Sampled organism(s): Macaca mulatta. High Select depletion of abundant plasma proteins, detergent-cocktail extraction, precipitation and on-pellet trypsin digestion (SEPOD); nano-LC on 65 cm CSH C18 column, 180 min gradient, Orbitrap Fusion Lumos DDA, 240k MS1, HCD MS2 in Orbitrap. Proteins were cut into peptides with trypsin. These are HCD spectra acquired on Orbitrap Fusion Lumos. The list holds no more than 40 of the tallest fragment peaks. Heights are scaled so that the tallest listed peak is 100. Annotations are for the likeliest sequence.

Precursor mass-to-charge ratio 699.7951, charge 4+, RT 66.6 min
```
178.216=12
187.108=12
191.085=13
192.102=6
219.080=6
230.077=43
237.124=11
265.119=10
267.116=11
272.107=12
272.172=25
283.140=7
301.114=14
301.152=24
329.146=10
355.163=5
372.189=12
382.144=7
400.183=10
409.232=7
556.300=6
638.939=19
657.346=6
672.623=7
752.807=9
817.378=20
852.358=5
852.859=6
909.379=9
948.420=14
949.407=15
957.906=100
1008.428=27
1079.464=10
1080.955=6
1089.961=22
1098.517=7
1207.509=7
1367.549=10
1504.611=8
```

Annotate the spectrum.
191.085  int SM-CO
219.080  int SM
230.077  b3
237.124  int YT-CO
265.119  int YT
272.172  y2
283.140  int PNA
301.152  a4
329.146  b4
372.189  a5
382.144  int SMY
400.183  b5
409.232  y3
556.300  y4
638.939  y15³⁺
657.346  y5
672.623  y16³⁺
752.807  y11²⁺
817.378  y6
852.358  y13²⁺
852.859  y13²⁺ iso1
909.379  y14²⁺
948.420  y7
957.906  y15²⁺
1008.428  y16²⁺
1079.464  y8
1080.955  y17-H2O²⁺
1089.961  y17²⁺
1207.509  y9
1367.549  y10
1504.611  y11

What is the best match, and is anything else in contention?
GGDVASMYTPNAQHC(cam)QMMC(cam)TFHPR (confidence 0.99)

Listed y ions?
y2, y3, y4, y5, y6, y7, y8, y9, y10, y11, y13, y14, y15, y16 and y17.

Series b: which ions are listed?
b3, b4 and b5.

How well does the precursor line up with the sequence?
Theory gives m/z 699.7947; the error is then +0.6 ppm.

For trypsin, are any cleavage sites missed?
Missed sites: 0.